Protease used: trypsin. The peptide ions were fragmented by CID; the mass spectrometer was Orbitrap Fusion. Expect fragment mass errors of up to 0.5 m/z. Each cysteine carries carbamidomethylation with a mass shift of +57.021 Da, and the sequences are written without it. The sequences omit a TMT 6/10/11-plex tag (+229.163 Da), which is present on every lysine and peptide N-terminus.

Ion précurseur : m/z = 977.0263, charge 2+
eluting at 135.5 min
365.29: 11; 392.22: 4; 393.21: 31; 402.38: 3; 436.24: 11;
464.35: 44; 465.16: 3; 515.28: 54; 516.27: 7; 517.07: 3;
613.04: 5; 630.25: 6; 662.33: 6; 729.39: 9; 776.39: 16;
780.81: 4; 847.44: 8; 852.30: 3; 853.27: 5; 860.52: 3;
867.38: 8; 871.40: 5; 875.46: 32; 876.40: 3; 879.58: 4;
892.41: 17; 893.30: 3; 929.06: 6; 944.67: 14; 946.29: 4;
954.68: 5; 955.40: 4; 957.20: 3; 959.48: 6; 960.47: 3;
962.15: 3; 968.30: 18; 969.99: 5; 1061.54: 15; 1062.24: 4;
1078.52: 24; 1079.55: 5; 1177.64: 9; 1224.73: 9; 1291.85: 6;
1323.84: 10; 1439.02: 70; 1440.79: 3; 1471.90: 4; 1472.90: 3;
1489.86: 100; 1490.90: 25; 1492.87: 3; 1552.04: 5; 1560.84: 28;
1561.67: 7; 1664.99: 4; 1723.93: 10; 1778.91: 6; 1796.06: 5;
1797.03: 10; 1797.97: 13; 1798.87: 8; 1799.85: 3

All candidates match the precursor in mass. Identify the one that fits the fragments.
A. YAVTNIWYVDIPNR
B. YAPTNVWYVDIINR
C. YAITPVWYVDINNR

B.

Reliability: firm, 99%
Peak identities:
a(1) 365.29
b(1) 393.21
y(3) 402.38
a(2) 436.24
b(2) 464.35
b(2) isotope 465.16
y(4) 515.28
y(4) isotope 516.27
y(5) 630.25
b(4) 662.33
y(6) 729.39
b(5) 776.39
y(13) 2+ 780.81
a(6) 847.44
b(6) 875.46
b(6) isotope 876.40
y(7) 892.41
y(7) isotope 893.30
precursor-H2O 2+ 968.30
b(7) 1061.54
y(8) 1078.52
y(8) isotope 1079.55
y(9) 1177.64
b(8) 1224.73
b(9) 1323.84
y(12)-H2O 1471.90
y(12)-H2O isotope 1472.90
y(12) 1489.86
y(12) isotope 1490.90
y(13) 1560.84
y(13) isotope 1561.67
b(12) 1664.99
b(13) 1778.91